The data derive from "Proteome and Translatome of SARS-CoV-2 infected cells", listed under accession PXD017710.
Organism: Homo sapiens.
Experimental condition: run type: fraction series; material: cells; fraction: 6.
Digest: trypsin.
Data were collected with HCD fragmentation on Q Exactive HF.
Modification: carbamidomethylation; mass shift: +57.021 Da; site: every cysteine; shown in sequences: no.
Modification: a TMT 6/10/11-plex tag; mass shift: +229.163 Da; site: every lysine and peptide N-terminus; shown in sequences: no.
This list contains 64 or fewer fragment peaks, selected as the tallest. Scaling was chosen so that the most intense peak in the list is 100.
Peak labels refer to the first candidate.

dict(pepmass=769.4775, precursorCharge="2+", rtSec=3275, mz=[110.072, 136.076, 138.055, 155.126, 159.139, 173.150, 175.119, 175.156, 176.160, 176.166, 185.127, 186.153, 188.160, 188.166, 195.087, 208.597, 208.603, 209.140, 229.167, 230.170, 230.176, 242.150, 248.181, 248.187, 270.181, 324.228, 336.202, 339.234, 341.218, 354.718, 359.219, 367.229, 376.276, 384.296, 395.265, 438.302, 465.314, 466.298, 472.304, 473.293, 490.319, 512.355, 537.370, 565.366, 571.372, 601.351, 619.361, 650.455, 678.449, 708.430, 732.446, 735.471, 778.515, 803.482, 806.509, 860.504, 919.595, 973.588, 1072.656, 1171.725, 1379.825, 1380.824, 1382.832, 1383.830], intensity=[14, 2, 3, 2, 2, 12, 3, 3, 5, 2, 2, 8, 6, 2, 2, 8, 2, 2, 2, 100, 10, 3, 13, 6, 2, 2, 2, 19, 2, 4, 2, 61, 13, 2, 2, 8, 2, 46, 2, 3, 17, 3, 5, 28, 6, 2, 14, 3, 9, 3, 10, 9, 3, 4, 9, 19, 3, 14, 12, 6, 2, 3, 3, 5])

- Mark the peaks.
  376.276 y1, 490.319 y2, 619.361 y3, 732.446 y4, 803.482 y5, 860.504 y6, 973.588 y7, 1072.656 y8, 1171.725 y9, 367.229 b1, 466.298 b2, 565.366 b3, 678.449 b4, 735.471 b5, 806.509 b6, 919.595 b7, 473.293 y2-NH3, 601.351 y3-H2O, 339.234 a1, 438.302 a2, 537.370 a3, 650.455 a4, 778.515 a6, 185.127 internal AI, 242.150 internal LGA, 270.181 internal VLG, 341.218 internal VLGA, 110.072 imm H, 230.170 whole tag

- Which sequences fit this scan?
  HVVLGAIENK
Reliability: near certain, 99%

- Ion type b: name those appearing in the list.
  b1, b2, b3, b4, b5, b6 and b7.

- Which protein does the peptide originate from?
  N-alpha-acetyltransferase 10 (NAA10, P41227), residues 170 to 179.